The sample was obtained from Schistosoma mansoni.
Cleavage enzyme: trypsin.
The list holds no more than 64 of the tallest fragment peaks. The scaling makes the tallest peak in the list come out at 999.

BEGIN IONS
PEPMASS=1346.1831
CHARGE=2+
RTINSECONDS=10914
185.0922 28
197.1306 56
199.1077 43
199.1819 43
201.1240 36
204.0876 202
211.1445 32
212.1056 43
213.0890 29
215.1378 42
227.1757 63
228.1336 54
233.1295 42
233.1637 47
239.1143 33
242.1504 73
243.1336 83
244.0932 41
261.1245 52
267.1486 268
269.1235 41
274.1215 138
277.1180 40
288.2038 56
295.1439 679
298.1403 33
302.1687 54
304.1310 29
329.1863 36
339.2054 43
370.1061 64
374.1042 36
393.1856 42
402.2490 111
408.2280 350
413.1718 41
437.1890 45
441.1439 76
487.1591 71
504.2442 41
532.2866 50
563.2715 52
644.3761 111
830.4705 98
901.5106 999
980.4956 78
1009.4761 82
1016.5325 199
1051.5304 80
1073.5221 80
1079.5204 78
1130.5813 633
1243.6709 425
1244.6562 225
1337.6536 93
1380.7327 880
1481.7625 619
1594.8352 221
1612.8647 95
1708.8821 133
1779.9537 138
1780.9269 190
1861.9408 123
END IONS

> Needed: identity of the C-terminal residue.
Arginine (R).

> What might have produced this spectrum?
  FFLIEDM(+15.99)ANLTHLNDASVLENLR [probable, 90%]

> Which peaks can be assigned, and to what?
internal LT-H2O = 197.1306, internal LI-CO = 199.1819, internal LT = 215.1378, internal LI = 227.1757, internal NL = 228.1336, internal TH = 239.1143, internal IE = 243.1336, internal EN = 244.0932, a2 = 267.1486, y2 = 288.2038, b2 = 295.1439, y3 = 402.2490, b3 = 408.2280, y5 = 644.3761, y7 = 830.4705, y8 = 901.5106, y9 = 1016.5325, y10 = 1130.5813, y11 = 1243.6709, precursor-NH3++ = 1337.6536, y12 = 1380.7327, y13 = 1481.7625, y14 = 1594.8352, y15 = 1708.8821, y16 = 1779.9537

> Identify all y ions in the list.
y2, y3, y5, y7, y8, y9, y10, y11, y12, y13, y14, y15 and y16.

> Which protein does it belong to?
Paramyosin (A0A3Q0KIP4), residues 78 to 100 (other genes whose proteins hold it: 2).

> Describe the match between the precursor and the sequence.
The calculated m/z comes out at 1346.1760, for an error of +5.3 ppm.

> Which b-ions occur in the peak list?
b2 and b3.